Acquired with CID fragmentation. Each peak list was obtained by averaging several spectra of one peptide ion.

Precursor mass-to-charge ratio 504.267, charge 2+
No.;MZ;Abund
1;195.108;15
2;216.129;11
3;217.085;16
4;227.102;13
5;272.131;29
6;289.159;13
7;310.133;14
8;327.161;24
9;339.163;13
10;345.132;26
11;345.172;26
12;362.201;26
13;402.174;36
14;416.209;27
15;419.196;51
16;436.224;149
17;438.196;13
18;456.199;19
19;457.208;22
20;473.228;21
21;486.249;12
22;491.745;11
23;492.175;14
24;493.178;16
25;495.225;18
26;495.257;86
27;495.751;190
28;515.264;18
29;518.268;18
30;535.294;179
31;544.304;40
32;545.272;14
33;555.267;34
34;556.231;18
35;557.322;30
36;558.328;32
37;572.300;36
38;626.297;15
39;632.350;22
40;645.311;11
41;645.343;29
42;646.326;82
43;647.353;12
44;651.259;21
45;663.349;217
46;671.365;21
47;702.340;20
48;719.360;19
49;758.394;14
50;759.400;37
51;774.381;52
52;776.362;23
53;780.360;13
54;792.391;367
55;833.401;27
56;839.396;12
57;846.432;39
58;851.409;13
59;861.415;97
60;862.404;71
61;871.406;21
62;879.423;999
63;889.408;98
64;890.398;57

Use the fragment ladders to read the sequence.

The precursor ion (m/z 504.267, charge 2+) has a neutral mass of 1006.519 Da.

The y series is read from the C-terminus and starts from water plus a proton (19.018):
y2 289.159: +270.141 = a gap, perhaps N + R
y3 436.224: +147.065 = F
y4 535.294: +99.070 = V
y5 663.349: +128.055 = Q
y6 792.391: +129.042 = E
y7 879.423: +87.032 = S
Final y -> MH+: 128.10 = K

From the N-terminus, the b series, with one proton (1.007) as its origin:
b2 216.129: +215.122 = a gap, perhaps K + S
b3 345.172: +129.043 = E
b4 473.228: +128.056 = Q
b5 572.300: +99.072 = V
b6 719.360: +147.060 = F
b7 833.401: +114.041 = N
Remainder from the last b ion to MH+ minus water: 156.12 = R

The matched peptide is KSEQVFNR, calculated mass 1006.520 Da.

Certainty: almost certain
Ions assigned:
b2	216.129
y2-NH3	272.131
y2	289.159
b3-H2O	327.161
int(SEQ)	345.132
b3	345.172
y3-NH3	419.196
y3	436.224
b4-NH3	456.199
b4	473.228
precursor-H2O++	495.257
precursor-NH3++	495.751
y4-NH3	518.268
y4	535.294
a5	544.304
b5-NH3	555.267
b5	572.300
y5-NH3	646.326
y5	663.349
b6-NH3	702.340
b6	719.360
y6-H2O	774.381
y6	792.391
b7	833.401
y7-H2O	861.415
y7-NH3	862.404
y7	879.423